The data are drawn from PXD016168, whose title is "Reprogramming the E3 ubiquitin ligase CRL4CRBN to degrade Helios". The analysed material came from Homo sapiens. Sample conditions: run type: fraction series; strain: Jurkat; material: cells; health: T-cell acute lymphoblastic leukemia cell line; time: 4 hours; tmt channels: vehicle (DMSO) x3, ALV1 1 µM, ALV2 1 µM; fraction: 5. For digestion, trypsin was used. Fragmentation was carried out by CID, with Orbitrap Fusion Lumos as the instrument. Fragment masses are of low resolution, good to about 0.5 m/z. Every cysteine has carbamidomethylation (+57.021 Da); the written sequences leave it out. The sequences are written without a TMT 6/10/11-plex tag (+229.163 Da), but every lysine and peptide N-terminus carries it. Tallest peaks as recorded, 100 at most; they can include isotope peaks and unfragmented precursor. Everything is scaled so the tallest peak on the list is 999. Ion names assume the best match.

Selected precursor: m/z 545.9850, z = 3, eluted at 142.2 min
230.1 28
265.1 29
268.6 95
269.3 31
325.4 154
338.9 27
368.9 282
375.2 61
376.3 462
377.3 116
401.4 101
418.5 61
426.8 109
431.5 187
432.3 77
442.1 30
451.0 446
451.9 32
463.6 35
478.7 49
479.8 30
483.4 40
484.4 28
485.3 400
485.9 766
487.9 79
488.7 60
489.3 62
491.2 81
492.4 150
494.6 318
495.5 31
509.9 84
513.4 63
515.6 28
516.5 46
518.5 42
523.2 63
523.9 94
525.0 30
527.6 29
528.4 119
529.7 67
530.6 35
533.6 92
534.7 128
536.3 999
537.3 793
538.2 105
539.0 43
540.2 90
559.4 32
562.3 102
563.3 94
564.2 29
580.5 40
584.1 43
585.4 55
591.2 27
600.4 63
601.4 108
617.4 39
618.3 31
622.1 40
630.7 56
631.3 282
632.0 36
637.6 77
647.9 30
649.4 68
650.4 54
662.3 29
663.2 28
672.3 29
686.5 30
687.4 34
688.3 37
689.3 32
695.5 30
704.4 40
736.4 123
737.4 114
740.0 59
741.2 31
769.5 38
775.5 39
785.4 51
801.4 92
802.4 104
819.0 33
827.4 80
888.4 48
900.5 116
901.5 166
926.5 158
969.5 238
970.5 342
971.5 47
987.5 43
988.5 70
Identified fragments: 376.3: y1, 536.3: y2, 268.6: y2^2, 649.4: y3, 325.4: y3^2, 736.4: y4, 368.9: y4^2, 559.4: b3, 801.4: b5, 401.4: b5^2, 900.5: b6, 451.0: b6^2, 987.5: b7, 494.6: b7^2, 969.5: b7-H2O, 485.3: b7-H2O^2, 631.3: y3-H2O or b9^2, 540.2: parent-H2O^3, 377.3: y1 13C
First choice: ELSELVSICK
Confidence in the match: 99%
Calculated monoisotopic mass: 1634.9319 Da
Share of listed intensity explained: 41%
Bonds covered: 6 of 9
Protein match: Inactive phospholipase C-like protein 2 (PLCL2, Q9UPR0)
Measured neutral mass: 1634.933 Da
Order not shown by the fragments: E1-S3, E4-L5